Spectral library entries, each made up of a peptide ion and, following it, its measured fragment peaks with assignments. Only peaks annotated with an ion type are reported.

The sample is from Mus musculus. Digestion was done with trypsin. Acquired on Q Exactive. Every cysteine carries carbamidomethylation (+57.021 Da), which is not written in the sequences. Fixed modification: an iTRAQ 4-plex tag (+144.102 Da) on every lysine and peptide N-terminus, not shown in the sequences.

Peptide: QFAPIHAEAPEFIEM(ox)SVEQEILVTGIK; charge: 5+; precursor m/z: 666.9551
102.055, Intensität 10 (imm(E)) / 110.071, Intensität 17 (imm(H)) / 120.081, Intensität 45 (imm(F)) /
145.108, Intensität 18 (intact tag) / 211.144, Intensität 47 (int PI) / 240.098, Intensität 12 (int EQ-H2O) /
258.108, Intensität 13 (int EQ) / 291.215, Intensität 100 (y1) / 374.172, Intensität 11 (int PEF) /
404.299, Intensität 20 (y2) / 419.739, Intensität 18 (b6²⁺) / 455.257, Intensität 10 (b7²⁺) /
461.321, Intensität 43 (y3) / 491.274, Intensität 12 (b3) / 519.778, Intensität 25 (b8²⁺) /
555.296, Intensität 40 (b9²⁺) / 562.368, Intensität 56 (y4) / 661.437, Intensität 20 (y5) /
701.414, Intensität 13 (b5) / 741.879, Intensität 48 (b12²⁺) / 774.521, Intensität 11 (y6) /
798.422, Intensität 13 (b13²⁺) / 862.942, Intensität 18 (b14²⁺) / 1109.588, Intensität 20 (b9)
P(correct): 0.99

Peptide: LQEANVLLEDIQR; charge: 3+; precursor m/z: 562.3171
102.055, Intensität 7 (imm(E)) / 145.109, Intensität 17 (intact tag) / 158.092, Intensität 6 (y1-NH3) /
175.119, Intensität 39 (y1) / 258.192, Intensität 7 (b1) / 286.151, Intensität 10 (y2-NH3) /
303.177, Intensität 8 (y2) / 358.160, Intensität 6 (int LED) / 386.253, Intensität 8 (b2) /
416.261, Intensität 36 (y3) / 515.295, Intensität 34 (b3) / 531.289, Intensität 25 (y4) /
586.333, Intensität 32 (b4) / 642.322, Intensität 7 (y5-H2O) / 660.331, Intensität 39 (y5) /
700.375, Intensität 100 (b5) / 773.414, Intensität 75 (y6) / 799.442, Intensität 40 (b6) /
886.500, Intensität 25 (y7)
P(correct): 0.99

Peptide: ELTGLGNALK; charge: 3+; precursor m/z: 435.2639
145.108, Intensität 11 (intact tag) / 274.152, Intensität 17 (b1) / 291.215, Intensität 100 (y1) /
387.235, Intensität 10 (b2) / 404.299, Intensität 48 (y2) / 470.273, Intensität 11 (b3-H2O) /
475.336, Intensität 14 (y3) / 527.295, Intensität 18 (b4-H2O) / 629.375, Intensität 9 (y5-NH3) /
715.411, Intensität 13 (b6)
P(correct): 0.99

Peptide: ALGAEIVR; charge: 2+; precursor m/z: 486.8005
145.108, Intensität 100 (intact tag) / 158.092, Intensität 16 (y1-NH3) / 175.119, Intensität 82 (y1) /
188.151, Intensität 33 (a1) / 216.146, Intensität 39 (b1) / 257.161, Intensität 16 (y2-NH3) /
371.192, Intensität 18 (int LGAE) / 386.252, Intensität 17 (b3) / 387.271, Intensität 22 (y3) /
457.289, Intensität 22 (b4) / 586.332, Intensität 78 (b5) / 644.373, Intensität 70 (y6) /
699.416, Intensität 18 (b6) / 757.457, Intensität 90 (y7)
P(correct): 0.99

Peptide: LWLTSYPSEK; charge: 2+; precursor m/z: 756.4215
136.076, Intensität 12 (imm(Y)) / 145.109, Intensität 46 (intact tag) / 159.092, Intensität 5 (imm(W)) /
230.198, Intensität 11 (a1) / 258.193, Intensität 26 (b1) / 272.175, Intensität 5 (int WL-CO) /
291.215, Intensität 37 (y1) / 300.171, Intensität 7 (int WL) / 402.247, Intensität 7 (y2-H2O) /
420.257, Intensität 12 (y2) / 444.273, Intensität 18 (b2) / 507.290, Intensität 12 (y3) /
529.362, Intensität 6 (a3) / 557.357, Intensität 14 (b3) / 586.332, Intensität 8 (y4-H2O) /
604.343, Intensität 100 (y4) / 640.395, Intensität 8 (b4-H2O) / 727.427, Intensität 5 (b5-H2O) /
749.396, Intensität 6 (y5-H2O) / 767.406, Intensität 18 (y5) / 854.438, Intensität 14 (y6) /
955.486, Intensität 18 (y7) / 1068.573, Intensität 7 (y8) / 1254.648, Intensität 6 (y9)
P(correct): 0.99